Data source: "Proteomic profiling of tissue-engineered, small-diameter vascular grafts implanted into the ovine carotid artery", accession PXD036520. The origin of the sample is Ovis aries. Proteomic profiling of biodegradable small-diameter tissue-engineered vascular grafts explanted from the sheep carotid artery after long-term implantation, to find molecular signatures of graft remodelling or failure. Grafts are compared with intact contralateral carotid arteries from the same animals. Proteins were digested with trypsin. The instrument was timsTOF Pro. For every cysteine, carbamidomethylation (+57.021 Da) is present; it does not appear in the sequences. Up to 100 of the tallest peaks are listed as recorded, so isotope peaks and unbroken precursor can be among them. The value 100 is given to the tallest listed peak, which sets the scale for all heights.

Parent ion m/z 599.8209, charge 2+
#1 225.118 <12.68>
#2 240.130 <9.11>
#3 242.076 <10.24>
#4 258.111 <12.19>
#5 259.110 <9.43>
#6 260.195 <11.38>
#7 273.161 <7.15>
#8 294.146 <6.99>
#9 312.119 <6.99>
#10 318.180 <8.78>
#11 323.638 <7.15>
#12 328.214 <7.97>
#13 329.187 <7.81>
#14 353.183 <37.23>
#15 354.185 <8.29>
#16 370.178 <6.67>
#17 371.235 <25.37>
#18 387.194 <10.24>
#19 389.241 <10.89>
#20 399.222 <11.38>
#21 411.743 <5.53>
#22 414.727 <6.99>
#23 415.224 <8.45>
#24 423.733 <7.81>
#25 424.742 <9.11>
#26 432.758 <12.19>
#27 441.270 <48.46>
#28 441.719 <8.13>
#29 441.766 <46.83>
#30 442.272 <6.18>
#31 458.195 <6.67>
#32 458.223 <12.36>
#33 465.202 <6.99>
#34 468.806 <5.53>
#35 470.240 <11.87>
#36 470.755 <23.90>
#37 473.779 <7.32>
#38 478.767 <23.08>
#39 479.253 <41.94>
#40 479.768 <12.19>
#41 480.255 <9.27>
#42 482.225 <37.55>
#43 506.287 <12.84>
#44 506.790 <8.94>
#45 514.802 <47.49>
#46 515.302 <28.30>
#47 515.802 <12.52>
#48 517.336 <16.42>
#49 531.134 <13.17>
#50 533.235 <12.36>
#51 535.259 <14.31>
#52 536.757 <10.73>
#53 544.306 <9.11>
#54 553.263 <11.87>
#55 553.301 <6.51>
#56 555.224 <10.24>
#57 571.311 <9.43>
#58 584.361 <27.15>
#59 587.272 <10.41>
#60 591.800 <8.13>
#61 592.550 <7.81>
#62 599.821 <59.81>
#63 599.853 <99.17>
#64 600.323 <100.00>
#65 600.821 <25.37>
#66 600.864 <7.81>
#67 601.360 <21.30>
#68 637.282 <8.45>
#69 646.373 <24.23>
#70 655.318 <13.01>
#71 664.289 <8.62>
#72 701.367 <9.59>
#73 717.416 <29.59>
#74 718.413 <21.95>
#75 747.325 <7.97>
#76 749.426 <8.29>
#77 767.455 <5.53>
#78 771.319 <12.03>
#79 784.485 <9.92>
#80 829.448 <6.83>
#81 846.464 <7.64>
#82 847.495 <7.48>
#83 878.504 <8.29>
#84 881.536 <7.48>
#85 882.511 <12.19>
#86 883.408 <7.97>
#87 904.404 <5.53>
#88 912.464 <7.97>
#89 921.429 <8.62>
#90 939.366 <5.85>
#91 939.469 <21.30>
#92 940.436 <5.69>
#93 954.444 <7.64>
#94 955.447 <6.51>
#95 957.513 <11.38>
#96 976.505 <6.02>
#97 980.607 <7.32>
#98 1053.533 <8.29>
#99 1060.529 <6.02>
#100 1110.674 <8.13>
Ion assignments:
y2 260.195
b3 353.183
b3+i 354.185
y3 389.241
y7-H2O(2+) 414.727
y7-NH3(2+) 415.224
y7(2+) 423.733
int(EAEK) 458.223
b4-NH3 465.202
y8-NH3(2+) 479.253
b4 482.225
y4 517.336
y9(2+) 544.306
b5 553.263
prec(2+) 599.821
y5 646.373
y6 717.416
y6+i 718.413
y7 846.464
b8-H2O 921.429
Suggested sequence: [Gln->pyro-Glu]-QLQEAEKELK (confident)
Modifications: cyclisation to pyroglutamate on the N-terminus | Chemical formula: C52H87N13O19 | Calculated monoisotopic mass: 1197.6241 Da | Order not fixed by the main ion series: L2-Q3, L9-K10